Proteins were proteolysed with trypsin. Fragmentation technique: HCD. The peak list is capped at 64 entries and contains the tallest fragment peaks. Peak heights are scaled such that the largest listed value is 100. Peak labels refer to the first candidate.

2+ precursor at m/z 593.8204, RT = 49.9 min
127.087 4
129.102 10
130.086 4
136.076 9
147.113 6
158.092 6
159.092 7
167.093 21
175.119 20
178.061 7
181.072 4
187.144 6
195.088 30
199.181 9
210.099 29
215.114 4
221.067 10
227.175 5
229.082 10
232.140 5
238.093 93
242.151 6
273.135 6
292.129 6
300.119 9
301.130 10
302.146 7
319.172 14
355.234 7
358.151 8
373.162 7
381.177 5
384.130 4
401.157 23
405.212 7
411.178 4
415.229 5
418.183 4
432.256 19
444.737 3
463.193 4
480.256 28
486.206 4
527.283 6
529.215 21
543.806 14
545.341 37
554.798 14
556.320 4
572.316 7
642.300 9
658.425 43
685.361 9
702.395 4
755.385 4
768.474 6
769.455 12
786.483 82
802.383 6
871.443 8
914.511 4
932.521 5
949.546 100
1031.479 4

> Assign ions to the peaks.
Imm-Y = 136.076, y1-NH3 = 158.092, y1 = 175.119, internal LL-CO = 199.181, a2 = 210.099, y2-NH3 = 215.114, internal LL = 227.175, y2 = 232.140, b2 = 238.093, internal QL = 242.151, internal HY-CO = 273.135, internal YQ = 292.129, internal HY = 301.130, y3-NH3 = 302.146, y3 = 319.172, internal QLL = 355.234, a3 = 373.162, b3 = 401.157, internal YQL = 405.212, y4-NH3 = 415.229, y4 = 432.256, b4 = 529.215, y9++ = 543.806, y5 = 545.341, b5 = 642.300, y6 = 658.425, b6 = 755.385, y7-H2O = 768.474, y7-NH3 = 769.455, y7 = 786.483, y8-NH3 = 932.521, y8 = 949.546

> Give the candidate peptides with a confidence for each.
(+43.01)-GHYQLLLSGR
ID confidence: near certain, 99%

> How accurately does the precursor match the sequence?
The theoretical value, m/z 593.8200, yields a relative error of +0.7 ppm.